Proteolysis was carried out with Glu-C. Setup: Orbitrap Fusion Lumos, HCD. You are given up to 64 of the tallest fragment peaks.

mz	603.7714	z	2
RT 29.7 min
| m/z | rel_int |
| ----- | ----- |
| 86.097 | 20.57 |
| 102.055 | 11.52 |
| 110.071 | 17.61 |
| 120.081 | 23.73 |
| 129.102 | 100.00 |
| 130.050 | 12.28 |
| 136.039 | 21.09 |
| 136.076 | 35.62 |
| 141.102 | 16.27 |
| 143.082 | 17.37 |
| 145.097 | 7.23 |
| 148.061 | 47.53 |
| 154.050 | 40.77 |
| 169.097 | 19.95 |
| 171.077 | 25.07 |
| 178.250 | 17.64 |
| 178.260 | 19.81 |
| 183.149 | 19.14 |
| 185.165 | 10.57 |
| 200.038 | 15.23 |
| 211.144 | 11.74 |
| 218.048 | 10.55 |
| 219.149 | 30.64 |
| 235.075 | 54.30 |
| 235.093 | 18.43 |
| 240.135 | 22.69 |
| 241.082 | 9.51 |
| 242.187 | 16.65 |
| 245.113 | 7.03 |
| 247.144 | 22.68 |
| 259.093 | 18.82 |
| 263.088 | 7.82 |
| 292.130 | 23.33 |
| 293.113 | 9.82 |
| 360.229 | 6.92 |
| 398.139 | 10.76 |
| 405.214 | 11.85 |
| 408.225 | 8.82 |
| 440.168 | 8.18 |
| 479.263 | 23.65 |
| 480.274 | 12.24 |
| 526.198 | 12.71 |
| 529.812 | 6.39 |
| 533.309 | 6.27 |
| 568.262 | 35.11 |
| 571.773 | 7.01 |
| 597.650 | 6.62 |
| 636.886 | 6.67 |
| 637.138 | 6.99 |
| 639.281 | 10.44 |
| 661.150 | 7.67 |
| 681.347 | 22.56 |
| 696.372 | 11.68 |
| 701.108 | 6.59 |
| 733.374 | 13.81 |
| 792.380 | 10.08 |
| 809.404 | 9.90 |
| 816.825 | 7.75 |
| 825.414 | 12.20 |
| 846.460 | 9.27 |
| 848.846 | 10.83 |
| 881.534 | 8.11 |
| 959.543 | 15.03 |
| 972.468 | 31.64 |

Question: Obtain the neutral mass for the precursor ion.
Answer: Neutral mass = 2 × (m/z − 1.00728) = 1205.528 Da.

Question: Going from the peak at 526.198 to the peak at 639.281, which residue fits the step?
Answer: The match is leucine or isoleucine (L/I): gap 113.083, residue mass 113.084.

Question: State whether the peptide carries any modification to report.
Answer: Affirmative: oxidation on M2.

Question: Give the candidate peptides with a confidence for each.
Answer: SM[Oxidation]YQIKYEE, almost certain, 99%

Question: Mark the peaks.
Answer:
- 148.061: y1+ +E
- 440.168: y3+ +YE
- 568.262: y4+ +K
- 681.347: y5+ +I
- 809.404: y6+ +Q
- 972.468: y7+ +Y
- 235.075: b2+ +SM[Oxidation]
- 398.139: b3+ +Y
- 526.198: b4+ +Q
- 639.281: b5+ +I
- 130.050: y1-H2O+
- 259.093: y2-H2O+
- 792.380: y6-NH3+
- 171.077: b2-CH4SO+
- 571.773: p-CH4SO++
- 405.214: int YQI
- 533.309: int YQIK
- 86.097: immonium L/I
- 102.055: immonium E
- 136.076: immonium Y